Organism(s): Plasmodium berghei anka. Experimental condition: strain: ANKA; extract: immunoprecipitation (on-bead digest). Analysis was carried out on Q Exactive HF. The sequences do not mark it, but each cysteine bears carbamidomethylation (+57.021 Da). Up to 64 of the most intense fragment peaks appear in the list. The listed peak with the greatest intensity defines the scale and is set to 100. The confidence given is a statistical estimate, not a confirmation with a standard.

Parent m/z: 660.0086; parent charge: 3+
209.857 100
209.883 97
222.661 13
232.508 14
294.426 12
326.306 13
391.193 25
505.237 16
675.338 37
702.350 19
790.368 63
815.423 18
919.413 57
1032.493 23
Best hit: no reliable match